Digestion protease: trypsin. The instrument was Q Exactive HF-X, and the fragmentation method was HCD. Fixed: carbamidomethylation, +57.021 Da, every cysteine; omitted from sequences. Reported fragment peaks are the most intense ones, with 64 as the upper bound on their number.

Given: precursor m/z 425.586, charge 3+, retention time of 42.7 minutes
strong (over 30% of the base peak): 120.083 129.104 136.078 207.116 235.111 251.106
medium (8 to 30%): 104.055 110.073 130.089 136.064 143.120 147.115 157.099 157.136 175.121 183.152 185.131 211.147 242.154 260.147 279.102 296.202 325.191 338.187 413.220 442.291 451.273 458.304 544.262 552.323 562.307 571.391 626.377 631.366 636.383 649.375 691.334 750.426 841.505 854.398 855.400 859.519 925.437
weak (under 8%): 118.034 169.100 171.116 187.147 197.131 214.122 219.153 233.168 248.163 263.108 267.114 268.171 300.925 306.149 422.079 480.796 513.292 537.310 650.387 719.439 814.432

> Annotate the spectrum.
104.055 [imm M], 129.104 [a2], 136.078 [imm Y], 157.099 [b2], 175.121 [y1], 260.147 [a3], 325.191 [y5 2+], 338.187 [y2], 451.273 [y3], 513.292 [b5], 552.323 [y4], 626.377 [b6], 631.366 [y5-H2O], 649.375 [y5], 841.505 [y7-H2O], 859.519 [y7]

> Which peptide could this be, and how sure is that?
{"GVMKPIPTLYR": "firm, 99%"}

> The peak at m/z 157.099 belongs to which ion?
The peak at m/z 157.099 belongs to b2, i.e. the first 2 residues (GV), charge 1+.

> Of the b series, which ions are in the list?
b2, b5 and b6.

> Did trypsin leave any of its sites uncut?
No missed sites.